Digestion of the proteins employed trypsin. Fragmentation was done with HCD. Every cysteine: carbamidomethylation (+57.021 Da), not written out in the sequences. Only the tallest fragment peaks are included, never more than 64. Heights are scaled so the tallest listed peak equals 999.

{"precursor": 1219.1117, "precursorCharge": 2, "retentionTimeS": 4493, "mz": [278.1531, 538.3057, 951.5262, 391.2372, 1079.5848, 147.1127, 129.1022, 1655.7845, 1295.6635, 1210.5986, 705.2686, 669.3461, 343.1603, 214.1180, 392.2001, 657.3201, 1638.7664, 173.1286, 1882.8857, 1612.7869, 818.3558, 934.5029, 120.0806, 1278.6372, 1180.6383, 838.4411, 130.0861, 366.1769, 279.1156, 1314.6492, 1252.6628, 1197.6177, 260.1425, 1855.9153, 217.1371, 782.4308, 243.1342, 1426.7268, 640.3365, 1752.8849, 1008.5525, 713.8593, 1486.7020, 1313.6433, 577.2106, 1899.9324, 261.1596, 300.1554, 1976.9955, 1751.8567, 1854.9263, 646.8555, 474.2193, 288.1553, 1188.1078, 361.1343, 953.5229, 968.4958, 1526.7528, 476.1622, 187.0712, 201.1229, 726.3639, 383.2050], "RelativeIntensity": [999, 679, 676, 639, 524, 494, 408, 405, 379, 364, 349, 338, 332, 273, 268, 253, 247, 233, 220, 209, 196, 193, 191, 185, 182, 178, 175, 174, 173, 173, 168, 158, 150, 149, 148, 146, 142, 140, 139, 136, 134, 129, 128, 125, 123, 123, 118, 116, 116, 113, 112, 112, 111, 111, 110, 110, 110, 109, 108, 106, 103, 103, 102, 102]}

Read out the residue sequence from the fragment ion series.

Charge 2+ and m/z 1219.1117 put the neutral mass of the precursor at 2436.209 Da.

In the y series, reading runs from the C-terminus and begins at water plus a proton (19.018):
y1 147.1127: +128.0949 = K
y2 278.1531: +131.0404 = M
y3 391.2372: +113.0841 = L/I
y4 538.3057: +147.0685 = F
y5 669.3461: +131.0404 = M
y6 782.4308: +113.0847 = L/I
y 968.4958: +186.0650 = maybe W, or A + D, or E + G; order not shown
y 1486.7020: +518.2062 = an open gap
How far from the last y ion to MH+? 950.51 = an open gap

Take a proton (1.007) as the start and read the b series from the N-terminus:
b2 214.1180: +213.1107 = maybe G + R, or N + V; order not shown
b3 343.1603: +129.0423 = E
b 838.4411: +495.2808 = an open gap
b 951.5262: +113.0851 = L/I
b 1008.5525: +57.0263 = G
b 1079.5848: +71.0323 = A
b 1180.6383: +101.0535 = T
b 1295.6635: +115.0252 = D
b 1526.7528: +231.0893 = an open gap
b 1655.7845: +129.0317 = E

The complement of y 968.4958 lies 174.06 from b 1295.6635: perhaps S + S
The complement of y 968.4958 lies 57.03 from b 1526.7528: G

These steps get as far as <gap 213.1107>E<gap 495.2808>LGATD<gap 174.06>GELMFLMK, leaving the gaps open. Each L may be isoleucine.

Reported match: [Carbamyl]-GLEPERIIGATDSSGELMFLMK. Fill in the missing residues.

- [Carbamyl]-GL: calculated 213.111, observed 213.1107
- PERI: calculated 495.281, observed 495.2808
- SS: calculated 174.064, observed 174.06
Total: 2436.203 Da calculated, 2436.209 Da from the precursor.

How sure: firm
Peak identities:
m/z 120.0806: F immonium
m/z 129.1022: y1-H2O
m/z 130.0861: y1-NH3
m/z 147.1127: y1
m/z 187.0712: int. GE
m/z 214.1180: b2
m/z 243.1342: int. LE
m/z 260.1425: y2-H2O
m/z 261.1596: int. FL
m/z 278.1531: y2
m/z 279.1156: int. MF
m/z 300.1554: int. GEL
m/z 343.1603: b3
m/z 361.1343: int. SSGE
m/z 383.2050: int. PER
m/z 391.2372: y3
m/z 392.2001: int. LMF
m/z 538.3057: y4
m/z 669.3461: y5
m/z 726.3639: b14-H2O^2+
m/z 782.4308: y6
m/z 838.4411: b7
m/z 934.5029: b8-NH3
m/z 951.5262: b8
m/z 968.4958: y8
m/z 1008.5525: b9
m/z 1079.5848: b10
m/z 1180.6383: b11
m/z 1210.5986: p-NH3^2+
m/z 1278.6372: b12-NH3
m/z 1295.6635: b12
m/z 1486.7020: y14
m/z 1526.7528: b15
m/z 1638.7664: b16-NH3
m/z 1655.7845: b16
m/z 1751.8567: b17-NH3
m/z 1882.8857: b18-NH3